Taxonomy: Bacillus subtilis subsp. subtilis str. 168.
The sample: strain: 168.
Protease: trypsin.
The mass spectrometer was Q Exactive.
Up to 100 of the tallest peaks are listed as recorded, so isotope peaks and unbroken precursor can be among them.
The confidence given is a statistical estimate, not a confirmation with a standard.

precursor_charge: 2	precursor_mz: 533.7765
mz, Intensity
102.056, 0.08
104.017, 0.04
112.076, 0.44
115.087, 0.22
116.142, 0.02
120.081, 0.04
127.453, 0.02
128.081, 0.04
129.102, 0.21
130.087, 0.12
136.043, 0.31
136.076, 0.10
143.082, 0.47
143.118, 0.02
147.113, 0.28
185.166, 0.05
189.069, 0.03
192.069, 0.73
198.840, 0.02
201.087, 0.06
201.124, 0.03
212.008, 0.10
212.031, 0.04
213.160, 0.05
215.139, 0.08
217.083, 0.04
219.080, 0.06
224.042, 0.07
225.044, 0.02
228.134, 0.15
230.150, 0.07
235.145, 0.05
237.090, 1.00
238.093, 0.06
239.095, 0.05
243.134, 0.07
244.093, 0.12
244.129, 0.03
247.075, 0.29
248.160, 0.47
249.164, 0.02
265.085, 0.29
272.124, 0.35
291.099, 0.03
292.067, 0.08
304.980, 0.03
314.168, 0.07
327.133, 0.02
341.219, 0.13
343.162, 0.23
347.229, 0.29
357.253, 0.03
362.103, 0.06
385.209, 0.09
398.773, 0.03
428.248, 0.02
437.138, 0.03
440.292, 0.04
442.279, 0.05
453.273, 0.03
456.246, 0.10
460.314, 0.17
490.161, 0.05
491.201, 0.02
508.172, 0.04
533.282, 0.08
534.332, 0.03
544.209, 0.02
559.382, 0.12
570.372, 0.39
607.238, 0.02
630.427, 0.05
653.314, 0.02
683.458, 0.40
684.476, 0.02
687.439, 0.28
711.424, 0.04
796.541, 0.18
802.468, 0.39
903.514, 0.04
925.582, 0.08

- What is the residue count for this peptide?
  The peptide is 10 residues long.

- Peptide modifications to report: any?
  Yes. What should be reported: dioxidation on M1.

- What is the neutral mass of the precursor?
  1065.538 Da, calculated as (m/z − 1.00728) × 2.

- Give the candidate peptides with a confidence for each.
  M(diox)TDGAVLVTK, very likely

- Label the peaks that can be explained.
  147.113: y1 | 248.160: y2 | 347.229: y3 | 460.314: y4 | 559.382: y5 | 687.439: y7 | 802.468: y8 | 903.514: y9 | 265.085: b2 | 437.138: b4 | 508.172: b5 | 607.238: b6 | 129.102: y1-H2O | 130.087: y1-NH3 | 230.150: y2-H2O | 247.075: b2-H2O | 362.103: b3-H2O | 490.161: b5-H2O | 136.043: a1 | 237.090: a2 | 185.166: int VL-CO | 201.124: int VT | 213.160: int VL | 217.083: int TD | 228.134: int GAV | 244.093: int DGA | 341.219: int GAVL | 343.162: int DGAV | 238.093: a2 M+1 | 249.164: y2 M+1